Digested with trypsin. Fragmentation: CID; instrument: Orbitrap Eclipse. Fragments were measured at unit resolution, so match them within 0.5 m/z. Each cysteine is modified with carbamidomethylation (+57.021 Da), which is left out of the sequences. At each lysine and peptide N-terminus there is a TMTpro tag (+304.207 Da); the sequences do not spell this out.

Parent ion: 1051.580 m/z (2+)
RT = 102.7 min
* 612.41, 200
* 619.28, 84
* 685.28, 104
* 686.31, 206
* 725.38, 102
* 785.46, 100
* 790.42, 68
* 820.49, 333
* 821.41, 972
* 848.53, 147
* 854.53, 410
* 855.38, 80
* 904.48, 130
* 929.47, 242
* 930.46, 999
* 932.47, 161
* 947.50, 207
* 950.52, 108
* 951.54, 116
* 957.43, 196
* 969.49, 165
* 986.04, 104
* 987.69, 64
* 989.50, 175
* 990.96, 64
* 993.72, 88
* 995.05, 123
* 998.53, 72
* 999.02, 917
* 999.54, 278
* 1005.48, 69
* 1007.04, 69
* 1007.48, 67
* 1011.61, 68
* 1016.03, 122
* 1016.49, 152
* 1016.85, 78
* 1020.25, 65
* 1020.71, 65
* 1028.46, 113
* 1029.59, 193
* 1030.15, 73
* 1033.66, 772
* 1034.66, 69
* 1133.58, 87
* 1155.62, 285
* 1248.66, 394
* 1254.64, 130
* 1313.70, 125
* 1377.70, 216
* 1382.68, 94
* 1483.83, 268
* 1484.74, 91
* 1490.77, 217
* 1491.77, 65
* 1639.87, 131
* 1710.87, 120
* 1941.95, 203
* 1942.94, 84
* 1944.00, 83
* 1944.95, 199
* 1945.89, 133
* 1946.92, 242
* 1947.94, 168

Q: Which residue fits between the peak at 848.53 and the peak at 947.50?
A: The observed gap, 98.97, agrees with the residue mass of valine (V), 99.07.

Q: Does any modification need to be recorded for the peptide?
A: No, nothing to report.

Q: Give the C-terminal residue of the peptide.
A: The residue is arginine (R).

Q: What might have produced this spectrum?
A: SAGVTQVWDELPNLLR
Assignment confidence: firm
Not ruled out: n/a

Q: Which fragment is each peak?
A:
ion	m/z
y5	612.41
y6	725.38
y7	854.53
y8	969.49
y9	1155.62
y10	1254.64
y11	1382.68
y12	1483.83
y14	1639.87
y15	1710.87
b4	619.28
b6	848.53
b7	947.50
b8	1133.58
b9	1248.66
b10	1377.70
b11	1490.77
y8-H2O	951.54
b7-H2O	929.47
b7-NH3	930.46
y14++ or a6	820.49
y7 isotope	855.38
y12 isotope	1484.74
b11 isotope	1491.77

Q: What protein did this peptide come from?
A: NAD-specific glutamate dehydrogenase, large form (KY5_3163c, A0A291Q8Z4), residues 1466 to 1481.